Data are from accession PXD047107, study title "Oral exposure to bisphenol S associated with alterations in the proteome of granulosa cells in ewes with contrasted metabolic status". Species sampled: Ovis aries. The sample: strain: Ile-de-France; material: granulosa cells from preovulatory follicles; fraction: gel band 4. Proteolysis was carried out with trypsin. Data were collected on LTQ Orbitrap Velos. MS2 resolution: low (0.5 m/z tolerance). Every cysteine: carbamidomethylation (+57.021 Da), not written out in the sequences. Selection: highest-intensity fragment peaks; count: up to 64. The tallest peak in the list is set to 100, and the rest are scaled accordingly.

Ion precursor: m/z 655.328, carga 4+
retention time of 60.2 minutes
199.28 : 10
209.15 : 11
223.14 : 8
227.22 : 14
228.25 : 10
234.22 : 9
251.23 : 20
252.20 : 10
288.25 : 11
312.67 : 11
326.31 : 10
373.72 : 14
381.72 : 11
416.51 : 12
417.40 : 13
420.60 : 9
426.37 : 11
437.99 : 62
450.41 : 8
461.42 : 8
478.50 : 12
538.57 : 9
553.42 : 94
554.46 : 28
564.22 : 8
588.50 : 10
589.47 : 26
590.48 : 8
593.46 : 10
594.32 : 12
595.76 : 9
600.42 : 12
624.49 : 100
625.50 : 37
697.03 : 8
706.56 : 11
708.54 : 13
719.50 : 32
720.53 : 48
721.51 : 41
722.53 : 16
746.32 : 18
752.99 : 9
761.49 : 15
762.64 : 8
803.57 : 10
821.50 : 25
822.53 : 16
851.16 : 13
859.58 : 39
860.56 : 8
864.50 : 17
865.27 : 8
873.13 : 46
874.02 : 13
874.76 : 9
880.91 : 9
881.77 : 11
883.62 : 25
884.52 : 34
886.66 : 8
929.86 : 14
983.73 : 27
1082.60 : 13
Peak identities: -
Candidate peptides: no reliable match